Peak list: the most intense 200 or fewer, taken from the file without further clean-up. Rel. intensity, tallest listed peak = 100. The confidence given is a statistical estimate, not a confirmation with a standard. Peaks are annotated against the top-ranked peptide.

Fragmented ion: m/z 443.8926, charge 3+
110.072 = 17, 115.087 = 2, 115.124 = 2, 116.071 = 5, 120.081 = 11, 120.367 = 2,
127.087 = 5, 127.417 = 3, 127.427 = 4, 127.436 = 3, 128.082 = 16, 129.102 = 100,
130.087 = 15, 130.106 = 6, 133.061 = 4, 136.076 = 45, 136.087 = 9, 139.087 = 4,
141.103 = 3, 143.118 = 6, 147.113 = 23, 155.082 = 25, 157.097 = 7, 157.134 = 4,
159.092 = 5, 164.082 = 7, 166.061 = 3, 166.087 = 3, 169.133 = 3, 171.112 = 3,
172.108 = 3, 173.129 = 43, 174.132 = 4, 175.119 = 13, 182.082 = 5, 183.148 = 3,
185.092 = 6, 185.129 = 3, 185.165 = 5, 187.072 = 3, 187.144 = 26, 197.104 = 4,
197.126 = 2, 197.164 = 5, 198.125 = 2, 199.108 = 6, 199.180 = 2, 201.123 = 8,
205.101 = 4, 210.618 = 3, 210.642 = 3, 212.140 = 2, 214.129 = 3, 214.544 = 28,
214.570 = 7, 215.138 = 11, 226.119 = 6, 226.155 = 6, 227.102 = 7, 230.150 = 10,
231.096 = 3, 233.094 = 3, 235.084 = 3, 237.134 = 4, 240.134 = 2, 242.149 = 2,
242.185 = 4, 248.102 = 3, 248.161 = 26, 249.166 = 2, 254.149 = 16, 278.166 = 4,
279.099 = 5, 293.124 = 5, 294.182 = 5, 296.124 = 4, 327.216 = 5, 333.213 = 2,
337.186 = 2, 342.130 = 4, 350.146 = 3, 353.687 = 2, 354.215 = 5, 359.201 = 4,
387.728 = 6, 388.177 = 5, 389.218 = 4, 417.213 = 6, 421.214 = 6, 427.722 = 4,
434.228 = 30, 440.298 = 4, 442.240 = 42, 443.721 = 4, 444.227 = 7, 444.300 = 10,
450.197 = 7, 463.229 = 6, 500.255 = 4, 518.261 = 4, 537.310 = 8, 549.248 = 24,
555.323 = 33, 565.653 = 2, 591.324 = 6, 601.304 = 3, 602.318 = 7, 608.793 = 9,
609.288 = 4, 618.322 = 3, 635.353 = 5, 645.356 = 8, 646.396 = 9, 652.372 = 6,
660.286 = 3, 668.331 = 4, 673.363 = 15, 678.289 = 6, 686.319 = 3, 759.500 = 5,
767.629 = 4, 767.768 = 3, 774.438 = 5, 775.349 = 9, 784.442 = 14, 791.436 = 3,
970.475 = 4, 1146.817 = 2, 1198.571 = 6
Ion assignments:
m/z 116.071: y2-NH3++
m/z 129.102: y1-H2O
m/z 130.087: y1-NH3
m/z 130.106: y1-H2O M+1
m/z 143.118: a2
m/z 147.113: y1
m/z 171.112: b2
m/z 212.140: b4-NH3++
m/z 230.150: y2-H2O
m/z 248.161: y2
m/z 249.166: y2 M+1
m/z 278.166: b5++
m/z 327.216: b3
m/z 342.130: internal-DPE
m/z 388.177: y7++
m/z 434.228: y4
m/z 440.298: b4
m/z 442.240: internal-GRID
m/z 537.310: b5-H2O
m/z 549.248: y5
m/z 555.323: b5
m/z 608.793: y11++
m/z 635.353: b6-NH3
m/z 652.372: b6
m/z 660.286: y6-H2O
m/z 678.289: y6
m/z 775.349: y7
m/z 1198.571: y11-H2O
Top candidate: IGRIDPEDGETK, probability 0.99
PTMs: none
Error: -0.9 ppm
Matched intensity: 38%
Bonds covered: 10 of 11
Measured neutral mass: 1328.656 Da
Specificity: one end was not made by the enzyme
Stretches of unproven order: G9-E10

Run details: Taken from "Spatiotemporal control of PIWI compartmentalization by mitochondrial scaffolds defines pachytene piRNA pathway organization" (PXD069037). Sample species: Mus musculus. Conditions of this sample: material: testis; genotype: wild type; time: adult; extract: immunoprecipitate. Protease for the digest: trypsin. The peptides were measured on Q Exactive. Peaks come from MaxQuant's processed lists, in which most multiply charged fragments are given as 1+.